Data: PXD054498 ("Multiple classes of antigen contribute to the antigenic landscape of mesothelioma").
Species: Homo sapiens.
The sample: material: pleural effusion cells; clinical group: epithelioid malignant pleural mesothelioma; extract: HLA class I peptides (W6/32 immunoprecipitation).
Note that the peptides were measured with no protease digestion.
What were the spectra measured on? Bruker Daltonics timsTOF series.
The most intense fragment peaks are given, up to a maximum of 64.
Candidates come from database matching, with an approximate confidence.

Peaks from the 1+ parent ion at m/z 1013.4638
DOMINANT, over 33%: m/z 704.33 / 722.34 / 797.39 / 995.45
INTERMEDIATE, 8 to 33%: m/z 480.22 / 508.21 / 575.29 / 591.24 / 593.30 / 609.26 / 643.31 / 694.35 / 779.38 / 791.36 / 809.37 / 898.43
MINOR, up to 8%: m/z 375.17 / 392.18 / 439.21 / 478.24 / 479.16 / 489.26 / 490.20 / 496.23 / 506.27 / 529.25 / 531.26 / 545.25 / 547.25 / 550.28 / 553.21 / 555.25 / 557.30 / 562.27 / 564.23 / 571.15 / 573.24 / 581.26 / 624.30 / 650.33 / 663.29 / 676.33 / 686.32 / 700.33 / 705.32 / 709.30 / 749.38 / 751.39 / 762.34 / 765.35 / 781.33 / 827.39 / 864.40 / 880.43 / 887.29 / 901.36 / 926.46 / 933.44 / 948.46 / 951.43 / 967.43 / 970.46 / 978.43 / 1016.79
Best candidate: DTPGHTLSW 0.99
Mods: none
Molecular formula: C45H64N12O15
Backbone bonds with an ion: 8 of 8
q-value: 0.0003
Fragment ions:
y7 797.39
precursor-H2O 995.45
b7-H2O 704.33
b7 722.34
b6 609.26
b8 809.37
b8-H2O 791.36
y5 643.31
a5 480.22
y8 898.43
a7 694.35
y7-H2O 779.38
b6-H2O 591.24
b5 508.21
internal PGHTLS 593.30
y6 700.33
y4 506.27
b7-H2O isotope 705.32
a6 581.26
b5-H2O 490.20
y8-H2O 880.43